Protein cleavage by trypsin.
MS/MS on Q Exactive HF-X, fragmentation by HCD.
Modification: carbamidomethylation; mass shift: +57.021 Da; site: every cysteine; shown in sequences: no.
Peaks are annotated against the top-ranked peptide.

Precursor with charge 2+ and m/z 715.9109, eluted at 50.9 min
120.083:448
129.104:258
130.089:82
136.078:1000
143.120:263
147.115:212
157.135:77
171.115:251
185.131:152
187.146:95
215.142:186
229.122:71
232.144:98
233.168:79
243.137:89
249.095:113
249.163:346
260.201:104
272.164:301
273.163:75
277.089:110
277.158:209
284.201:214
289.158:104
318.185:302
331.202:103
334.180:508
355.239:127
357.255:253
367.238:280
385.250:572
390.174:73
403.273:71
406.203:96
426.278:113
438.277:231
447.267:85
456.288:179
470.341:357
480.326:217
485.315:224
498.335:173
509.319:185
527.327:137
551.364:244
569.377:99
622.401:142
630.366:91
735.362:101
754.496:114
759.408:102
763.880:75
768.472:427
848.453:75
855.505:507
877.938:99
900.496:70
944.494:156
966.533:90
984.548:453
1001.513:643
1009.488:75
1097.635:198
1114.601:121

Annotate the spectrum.
147.115 [y1]; 260.201 [y2]; 470.341 [y4]; 768.472 [y7]; 855.505 [y8]; 984.548 [y9]; 1097.635 [y10]; 171.115 [b2]; 334.180 [b3]; 447.267 [b4]; 129.104 [y1-H2O]; 130.089 [y1-NH3]; 966.533 [y9-H2O]; 143.120 [a2]; 406.203 [YLE internal]; 438.277 [NPLL internal]; 136.078 [imm Y]

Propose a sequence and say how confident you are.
{"AVYLESPSNPLLK": 0.99}
Probable second peptide in the scan: LGFIGGQEGEVIGR/2 at m/z 716.39, with 232.144 [y2]; 318.185 [b3]; 630.366 [y6]; 759.408 [y7]; 944.494 [y9]; 1001.513 [y10]; 1114.601 [y11]